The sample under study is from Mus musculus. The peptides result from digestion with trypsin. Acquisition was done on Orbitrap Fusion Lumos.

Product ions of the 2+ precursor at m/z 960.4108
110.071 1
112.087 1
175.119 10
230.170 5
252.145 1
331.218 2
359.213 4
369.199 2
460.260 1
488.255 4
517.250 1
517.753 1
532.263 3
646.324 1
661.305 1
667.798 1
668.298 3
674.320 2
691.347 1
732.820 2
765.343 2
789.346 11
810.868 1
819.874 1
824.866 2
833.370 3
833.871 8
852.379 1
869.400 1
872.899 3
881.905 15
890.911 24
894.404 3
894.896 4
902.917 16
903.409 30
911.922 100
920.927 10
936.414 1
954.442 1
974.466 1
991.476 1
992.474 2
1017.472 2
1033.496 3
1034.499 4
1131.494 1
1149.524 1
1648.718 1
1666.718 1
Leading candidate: (tmt)-EEGEDFS(ph)REYGHR, 99%
Molecular formula: C75[13C]4H116N22[15N]O31P; Precursor error: +1.1 ppm; Intensity explained: 20%; Bonds covered: 9 of 12; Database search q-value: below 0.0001; Protein: Histidine rich calcium binding protein (Hrc, G5E8J6); Protein positions: 75-87; Precursor neutral mass: 1918.807 Da; Order not shown by the fragments: G3-E4, S7-R8, G11-H12
Explained peaks:
110.071 1 immonium H
112.087 1 immonium R-17
175.119 10 y1
230.170 5 whole tag
252.145 1 unknown
331.218 2 a1
359.213 4 b1
369.199 2 y3
460.260 1 a2
488.255 4 b2
517.250 1 y8-98(2+)
517.753 1 y8-98(2+) iso1
532.263 3 y4
646.324 1 a4
661.305 1 y5
667.798 1 y11-98(2+)
668.298 3 unknown
674.320 2 b4
691.347 1 unknown
732.820 2 unknown
765.343 2 unknown
789.346 11 b5
810.868 1 unknown
819.874 1 unknown
824.866 2 unknown
833.370 3 unknown
833.871 8 unknown
852.379 1 unknown
869.400 1 unknown
872.899 3 unknown
881.905 15 unknown
890.911 24 unknown
894.404 3 unknown
894.896 4 unknown
902.917 16 unknown
903.409 30 unknown
911.922 100 unknown
920.927 10 unknown
936.414 1 b6
954.442 1 unknown
974.466 1 unknown
991.476 1 unknown
992.474 2 unknown
1017.472 2 unknown
1033.496 3 y8-98
1034.499 4 y8-98 iso1
1131.494 1 unknown
1149.524 1 unknown
1648.718 1 unknown
1666.718 1 unknown